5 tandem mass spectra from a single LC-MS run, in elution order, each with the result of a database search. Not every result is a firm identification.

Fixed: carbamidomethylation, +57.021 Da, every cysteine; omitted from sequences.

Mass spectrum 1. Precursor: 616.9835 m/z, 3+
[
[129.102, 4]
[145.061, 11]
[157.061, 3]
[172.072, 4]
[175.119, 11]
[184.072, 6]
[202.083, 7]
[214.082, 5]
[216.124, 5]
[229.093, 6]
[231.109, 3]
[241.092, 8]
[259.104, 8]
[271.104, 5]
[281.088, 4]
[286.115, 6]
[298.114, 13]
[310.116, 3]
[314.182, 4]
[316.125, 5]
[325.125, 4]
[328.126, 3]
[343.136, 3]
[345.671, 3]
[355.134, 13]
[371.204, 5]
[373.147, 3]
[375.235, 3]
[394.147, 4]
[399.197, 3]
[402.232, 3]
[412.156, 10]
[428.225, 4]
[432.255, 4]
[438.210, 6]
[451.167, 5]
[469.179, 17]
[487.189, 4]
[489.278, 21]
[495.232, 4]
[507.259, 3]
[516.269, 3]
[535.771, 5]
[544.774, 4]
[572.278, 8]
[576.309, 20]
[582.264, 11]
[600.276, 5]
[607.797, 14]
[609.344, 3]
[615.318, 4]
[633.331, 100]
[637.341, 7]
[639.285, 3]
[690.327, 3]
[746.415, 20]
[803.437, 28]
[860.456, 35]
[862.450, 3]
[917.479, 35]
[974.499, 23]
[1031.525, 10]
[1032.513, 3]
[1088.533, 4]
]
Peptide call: SGTHLGHVFNDGPKPTGK, low
Neutral mass: 1847.929 Da
Ions assigned:
[
[129.102, 4] [y1-H2O]
[145.061, 11] [b2]
[157.061, 3] [unassigned]
[172.072, 4] [unassigned]
[175.119, 11] [unassigned]
[184.072, 6] [unassigned]
[202.083, 7] [unassigned]
[214.082, 5] [unassigned]
[216.124, 5] [unassigned]
[229.093, 6] [unassigned]
[231.109, 3] [unassigned]
[241.092, 8] [unassigned]
[259.104, 8] [unassigned]
[271.104, 5] [unassigned]
[281.088, 4] [unassigned]
[286.115, 6] [unassigned]
[298.114, 13] [unassigned]
[310.116, 3] [unassigned]
[314.182, 4] [unassigned]
[316.125, 5] [unassigned]
[325.125, 4] [unassigned]
[328.126, 3] [unassigned]
[343.136, 3] [unassigned]
[345.671, 3] [b7²⁺]
[355.134, 13] [unassigned]
[371.204, 5] [unassigned]
[373.147, 3] [unassigned]
[375.235, 3] [unassigned]
[394.147, 4] [unassigned]
[399.197, 3] [unassigned]
[402.232, 3] [y4]
[412.156, 10] [unassigned]
[428.225, 4] [unassigned]
[432.255, 4] [unassigned]
[438.210, 6] [unassigned]
[451.167, 5] [unassigned]
[469.179, 17] [unassigned]
[487.189, 4] [unassigned]
[489.278, 21] [unassigned]
[495.232, 4] [unassigned]
[507.259, 3] [unassigned]
[516.269, 3] [unassigned]
[535.771, 5] [unassigned]
[544.774, 4] [unassigned]
[572.278, 8] [unassigned]
[576.309, 20] [unassigned]
[582.264, 11] [unassigned]
[600.276, 5] [unassigned]
[607.797, 14] [unassigned]
[609.344, 3] [unassigned]
[615.318, 4] [unassigned]
[633.331, 100] [unassigned]
[637.341, 7] [unassigned]
[639.285, 3] [unassigned]
[690.327, 3] [b7]
[746.415, 20] [unassigned]
[803.437, 28] [unassigned]
[860.456, 35] [unassigned]
[862.450, 3] [unassigned]
[917.479, 35] [unassigned]
[974.499, 23] [unassigned]
[1031.525, 10] [unassigned]
[1032.513, 3] [b10-H2O]
[1088.533, 4] [unassigned]
]

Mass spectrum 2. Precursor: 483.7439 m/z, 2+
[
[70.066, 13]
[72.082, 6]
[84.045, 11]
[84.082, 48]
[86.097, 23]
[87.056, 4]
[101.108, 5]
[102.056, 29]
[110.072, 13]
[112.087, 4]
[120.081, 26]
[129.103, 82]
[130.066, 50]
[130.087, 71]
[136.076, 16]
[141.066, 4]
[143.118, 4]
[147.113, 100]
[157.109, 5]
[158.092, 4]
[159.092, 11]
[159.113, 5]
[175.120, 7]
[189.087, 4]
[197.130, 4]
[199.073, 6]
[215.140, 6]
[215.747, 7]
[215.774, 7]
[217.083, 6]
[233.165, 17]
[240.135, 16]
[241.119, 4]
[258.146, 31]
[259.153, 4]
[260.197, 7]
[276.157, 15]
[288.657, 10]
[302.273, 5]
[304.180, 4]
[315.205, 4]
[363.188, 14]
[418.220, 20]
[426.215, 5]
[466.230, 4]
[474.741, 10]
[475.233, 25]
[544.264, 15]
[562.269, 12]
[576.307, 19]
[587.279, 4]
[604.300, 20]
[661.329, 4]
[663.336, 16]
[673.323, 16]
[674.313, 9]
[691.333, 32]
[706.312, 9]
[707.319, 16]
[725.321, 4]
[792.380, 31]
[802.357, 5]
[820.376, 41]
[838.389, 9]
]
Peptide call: RFNWSEK, very high
Chemical formula: C44H63N13O12
Share of listed intensity explained: 69%
Species: Ectocarpus siliculosus
Neutral mass: 965.473 Da
Ions assigned:
[
[70.066, 13] [unassigned]
[72.082, 6] [unassigned]
[84.045, 11] [Imm-E-H2O]
[84.082, 48] [Imm-K-NH3]
[86.097, 23] [unassigned]
[87.056, 4] [Imm-N]
[101.108, 5] [Imm-K]
[102.056, 29] [Imm-E]
[110.072, 13] [unassigned]
[112.087, 4] [Imm-R-NH3]
[120.081, 26] [Imm-F]
[129.103, 82] [y1-H2O]
[130.066, 50] [unassigned]
[130.087, 71] [y1-NH3]
[136.076, 16] [unassigned]
[141.066, 4] [unassigned]
[143.118, 4] [unassigned]
[147.113, 100] [y1]
[157.109, 5] [unassigned]
[158.092, 4] [unassigned]
[159.092, 11] [Imm-W]
[159.113, 5] [unassigned]
[175.120, 7] [unassigned]
[189.087, 4] [SE-CO internal]
[197.130, 4] [unassigned]
[199.073, 6] [SE-H2O internal]
[215.140, 6] [unassigned]
[215.747, 7] [unassigned]
[215.774, 7] [unassigned]
[217.083, 6] [SE internal]
[233.165, 17] [unassigned]
[240.135, 16] [unassigned]
[241.119, 4] [unassigned]
[258.146, 31] [y2-H2O]
[259.153, 4] [unassigned]
[260.197, 7] [unassigned]
[276.157, 15] [y2]
[288.657, 10] [unassigned]
[302.273, 5] [unassigned]
[304.180, 4] [b2]
[315.205, 4] [unassigned]
[363.188, 14] [y3]
[418.220, 20] [b3]
[426.215, 5] [unassigned]
[466.230, 4] [unassigned]
[474.741, 10] [precursor-H2O²⁺]
[475.233, 25] [precursor-NH3²⁺]
[544.264, 15] [unassigned]
[562.269, 12] [unassigned]
[576.307, 19] [a4]
[587.279, 4] [b4-NH3]
[604.300, 20] [b4]
[661.329, 4] [unassigned]
[663.336, 16] [a5]
[673.323, 16] [b5-H2O]
[674.313, 9] [b5-NH3]
[691.333, 32] [b5]
[706.312, 9] [unassigned]
[707.319, 16] [unassigned]
[725.321, 4] [unassigned]
[792.380, 31] [a6]
[802.357, 5] [unassigned]
[820.376, 41] [b6]
[838.389, 9] [unassigned]
]

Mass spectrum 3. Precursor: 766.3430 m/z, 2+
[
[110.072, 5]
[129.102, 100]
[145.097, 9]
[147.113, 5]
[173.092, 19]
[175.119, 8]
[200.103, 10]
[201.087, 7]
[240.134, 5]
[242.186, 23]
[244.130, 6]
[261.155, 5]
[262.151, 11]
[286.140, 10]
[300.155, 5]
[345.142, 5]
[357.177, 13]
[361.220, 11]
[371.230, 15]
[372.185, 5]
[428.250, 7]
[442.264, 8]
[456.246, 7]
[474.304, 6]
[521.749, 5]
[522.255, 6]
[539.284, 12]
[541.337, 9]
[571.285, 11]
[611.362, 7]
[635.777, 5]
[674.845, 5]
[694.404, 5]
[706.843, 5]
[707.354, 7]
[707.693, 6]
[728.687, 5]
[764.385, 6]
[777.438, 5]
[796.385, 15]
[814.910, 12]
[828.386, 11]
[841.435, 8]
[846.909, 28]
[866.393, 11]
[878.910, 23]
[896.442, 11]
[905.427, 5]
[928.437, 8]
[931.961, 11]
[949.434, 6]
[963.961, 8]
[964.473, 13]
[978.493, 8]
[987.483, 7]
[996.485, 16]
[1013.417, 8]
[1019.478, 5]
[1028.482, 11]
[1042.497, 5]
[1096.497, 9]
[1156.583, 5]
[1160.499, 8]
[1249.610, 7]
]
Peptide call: TAAQFM(+15.99)SQEEM(+15.99)VK, high
Chemical formula: C63H102N16O24S2
Share of listed intensity explained: 30%
Species: Ectocarpus siliculosus
Neutral mass: 1530.671 Da
Ions assigned:
[
[110.072, 5] [unassigned]
[129.102, 100] [y1-H2O]
[145.097, 9] [a2]
[147.113, 5] [y1]
[173.092, 19] [b2]
[175.119, 8] [unassigned]
[200.103, 10] [unassigned]
[201.087, 7] [unassigned]
[240.134, 5] [unassigned]
[242.186, 23] [unassigned]
[244.130, 6] [b3]
[261.155, 5] [unassigned]
[262.151, 11] [unassigned]
[286.140, 10] [unassigned]
[300.155, 5] [unassigned]
[345.142, 5] [unassigned]
[357.177, 13] [unassigned]
[361.220, 11] [unassigned]
[371.230, 15] [unassigned]
[372.185, 5] [b4]
[428.250, 7] [unassigned]
[442.264, 8] [unassigned]
[456.246, 7] [unassigned]
[474.304, 6] [unassigned]
[521.749, 5] [unassigned]
[522.255, 6] [y4]
[539.284, 12] [unassigned]
[541.337, 9] [unassigned]
[571.285, 11] [unassigned]
[611.362, 7] [unassigned]
[635.777, 5] [y10-H2O²⁺]
[674.845, 5] [unassigned]
[694.404, 5] [unassigned]
[706.843, 5] [unassigned]
[707.354, 7] [unassigned]
[707.693, 6] [unassigned]
[728.687, 5] [unassigned]
[764.385, 6] [unassigned]
[777.438, 5] [unassigned]
[796.385, 15] [unassigned]
[814.910, 12] [unassigned]
[828.386, 11] [unassigned]
[841.435, 8] [unassigned]
[846.909, 28] [unassigned]
[866.393, 11] [y7]
[878.910, 23] [unassigned]
[896.442, 11] [unassigned]
[905.427, 5] [unassigned]
[928.437, 8] [unassigned]
[931.961, 11] [unassigned]
[949.434, 6] [y8-CH4SO]
[963.961, 8] [unassigned]
[964.473, 13] [unassigned]
[978.493, 8] [unassigned]
[987.483, 7] [unassigned]
[996.485, 16] [unassigned]
[1013.417, 8] [y8]
[1019.478, 5] [unassigned]
[1028.482, 11] [unassigned]
[1042.497, 5] [unassigned]
[1096.497, 9] [y9-CH4SO]
[1156.583, 5] [unassigned]
[1160.499, 8] [y9]
[1249.610, 7] [unassigned]
]
Likely co-fragmented peptide: LKEAVTGGEVGDVHM(+15.99)M(+15.99)HIVSR (3+), giving y1 175.119, b2 242.186, y2 262.151, y3 361.220, b3 371.230, b4 442.264, y4 474.304, b5 541.337, y5 611.362, y8 1042.497, b12 1156.583

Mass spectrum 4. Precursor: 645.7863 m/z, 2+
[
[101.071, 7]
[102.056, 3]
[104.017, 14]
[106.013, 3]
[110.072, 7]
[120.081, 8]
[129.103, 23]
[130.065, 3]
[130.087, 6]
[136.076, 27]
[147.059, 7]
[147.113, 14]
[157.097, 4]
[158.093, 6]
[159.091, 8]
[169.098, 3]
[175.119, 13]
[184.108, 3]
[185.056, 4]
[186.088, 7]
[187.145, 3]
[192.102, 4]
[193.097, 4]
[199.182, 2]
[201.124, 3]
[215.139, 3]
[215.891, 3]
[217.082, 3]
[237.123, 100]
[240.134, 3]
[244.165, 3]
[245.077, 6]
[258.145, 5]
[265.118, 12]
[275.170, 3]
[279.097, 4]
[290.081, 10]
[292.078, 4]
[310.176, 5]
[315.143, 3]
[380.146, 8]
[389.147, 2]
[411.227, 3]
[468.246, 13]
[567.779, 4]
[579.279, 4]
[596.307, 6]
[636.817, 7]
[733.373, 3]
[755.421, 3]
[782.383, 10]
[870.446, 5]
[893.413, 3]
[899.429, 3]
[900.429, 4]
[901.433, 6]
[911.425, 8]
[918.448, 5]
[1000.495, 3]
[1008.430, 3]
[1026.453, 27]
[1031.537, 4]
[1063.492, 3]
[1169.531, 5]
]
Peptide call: TYDEWQGTYK, very high
Chemical formula: C59H79N13O20
Share of listed intensity explained: 64%
Species: Ectocarpus siliculosus
Neutral mass: 1289.558 Da
Ions assigned:
[
[101.071, 7] [Imm-Q]
[102.056, 3] [Imm-E]
[104.017, 14] [unassigned]
[106.013, 3] [unassigned]
[110.072, 7] [unassigned]
[120.081, 8] [unassigned]
[129.103, 23] [y1-H2O]
[130.065, 3] [unassigned]
[130.087, 6] [y1-NH3]
[136.076, 27] [Imm-Y]
[147.059, 7] [unassigned]
[147.113, 14] [y1]
[157.097, 4] [unassigned]
[158.093, 6] [QG-CO internal]
[159.091, 8] [Imm-W]
[169.098, 3] [unassigned]
[175.119, 13] [unassigned]
[184.108, 3] [unassigned]
[185.056, 4] [unassigned]
[186.088, 7] [QG internal]
[187.145, 3] [unassigned]
[192.102, 4] [unassigned]
[193.097, 4] [unassigned]
[199.182, 2] [unassigned]
[201.124, 3] [unassigned]
[215.139, 3] [unassigned]
[215.891, 3] [unassigned]
[217.082, 3] [DE-CO internal]
[237.123, 100] [a2]
[240.134, 3] [unassigned]
[244.165, 3] [unassigned]
[245.077, 6] [DE internal]
[258.145, 5] [unassigned]
[265.118, 12] [b2]
[275.170, 3] [unassigned]
[279.097, 4] [YD internal]
[290.081, 10] [unassigned]
[292.078, 4] [unassigned]
[310.176, 5] [y2]
[315.143, 3] [WQ internal]
[380.146, 8] [b3]
[389.147, 2] [unassigned]
[411.227, 3] [y3]
[468.246, 13] [y4]
[567.779, 4] [unassigned]
[579.279, 4] [y5-NH3]
[596.307, 6] [y5]
[636.817, 7] [unassigned]
[733.373, 3] [unassigned]
[755.421, 3] [unassigned]
[782.383, 10] [y6]
[870.446, 5] [unassigned]
[893.413, 3] [y7-H2O]
[899.429, 3] [unassigned]
[900.429, 4] [unassigned]
[901.433, 6] [unassigned]
[911.425, 8] [y7]
[918.448, 5] [unassigned]
[1000.495, 3] [unassigned]
[1008.430, 3] [unassigned]
[1026.453, 27] [y8]
[1031.537, 4] [unassigned]
[1063.492, 3] [unassigned]
[1169.531, 5] [unassigned]
]

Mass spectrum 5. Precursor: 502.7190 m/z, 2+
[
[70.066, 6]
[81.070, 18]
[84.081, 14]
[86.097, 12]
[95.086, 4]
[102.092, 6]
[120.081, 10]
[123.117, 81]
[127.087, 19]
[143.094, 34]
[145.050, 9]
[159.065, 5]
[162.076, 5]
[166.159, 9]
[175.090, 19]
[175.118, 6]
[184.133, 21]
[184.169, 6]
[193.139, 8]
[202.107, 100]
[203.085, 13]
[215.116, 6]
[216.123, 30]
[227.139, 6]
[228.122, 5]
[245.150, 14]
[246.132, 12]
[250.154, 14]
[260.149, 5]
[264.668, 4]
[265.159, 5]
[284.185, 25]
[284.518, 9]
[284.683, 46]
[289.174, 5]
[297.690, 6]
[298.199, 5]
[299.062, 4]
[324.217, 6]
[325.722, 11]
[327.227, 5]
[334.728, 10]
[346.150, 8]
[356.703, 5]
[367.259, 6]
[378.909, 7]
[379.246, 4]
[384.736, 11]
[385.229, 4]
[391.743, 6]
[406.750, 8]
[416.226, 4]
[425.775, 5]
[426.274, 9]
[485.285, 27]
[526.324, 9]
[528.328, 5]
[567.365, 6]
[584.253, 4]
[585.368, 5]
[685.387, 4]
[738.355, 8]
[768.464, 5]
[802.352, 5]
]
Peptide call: AMAFFM(+15.99)DR, high
Chemical formula: C44H65N11O12S2
Share of listed intensity explained: 8%
Species: Ectocarpus siliculosus
Neutral mass: 1003.423 Da
Ions assigned:
[
[70.066, 6] [unassigned]
[81.070, 18] [unassigned]
[84.081, 14] [unassigned]
[86.097, 12] [unassigned]
[95.086, 4] [unassigned]
[102.092, 6] [unassigned]
[120.081, 10] [Imm-F]
[123.117, 81] [unassigned]
[127.087, 19] [unassigned]
[143.094, 34] [unassigned]
[145.050, 9] [unassigned]
[159.065, 5] [unassigned]
[162.076, 5] [unassigned]
[166.159, 9] [unassigned]
[175.090, 19] [a2]
[175.118, 6] [y1]
[184.133, 21] [unassigned]
[184.169, 6] [unassigned]
[193.139, 8] [unassigned]
[202.107, 100] [unassigned]
[203.085, 13] [b2]
[215.116, 6] [unassigned]
[216.123, 30] [unassigned]
[227.139, 6] [unassigned]
[228.122, 5] [unassigned]
[245.150, 14] [unassigned]
[246.132, 12] [unassigned]
[250.154, 14] [unassigned]
[260.149, 5] [unassigned]
[264.668, 4] [unassigned]
[265.159, 5] [unassigned]
[284.185, 25] [unassigned]
[284.518, 9] [unassigned]
[284.683, 46] [unassigned]
[289.174, 5] [unassigned]
[297.690, 6] [unassigned]
[298.199, 5] [unassigned]
[299.062, 4] [unassigned]
[324.217, 6] [unassigned]
[325.722, 11] [unassigned]
[327.227, 5] [unassigned]
[334.728, 10] [unassigned]
[346.150, 8] [unassigned]
[356.703, 5] [unassigned]
[367.259, 6] [unassigned]
[378.909, 7] [unassigned]
[379.246, 4] [unassigned]
[384.736, 11] [unassigned]
[385.229, 4] [unassigned]
[391.743, 6] [unassigned]
[406.750, 8] [unassigned]
[416.226, 4] [unassigned]
[425.775, 5] [unassigned]
[426.274, 9] [unassigned]
[485.285, 27] [unassigned]
[526.324, 9] [unassigned]
[528.328, 5] [unassigned]
[567.365, 6] [unassigned]
[584.253, 4] [y4]
[585.368, 5] [unassigned]
[685.387, 4] [unassigned]
[738.355, 8] [y6-CH4SO]
[768.464, 5] [unassigned]
[802.352, 5] [y6]
]

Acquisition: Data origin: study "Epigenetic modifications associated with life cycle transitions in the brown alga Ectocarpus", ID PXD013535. Source organism: Ectocarpus siliculosus. Sample details: strain: Ec32; material: histones from isolated nuclei; extract: acid-extracted histones, SDS-PAGE gel band, protease digest. The digesting enzyme was trypsin. Instrument and fragmentation method: Q Exactive HF-X, HCD.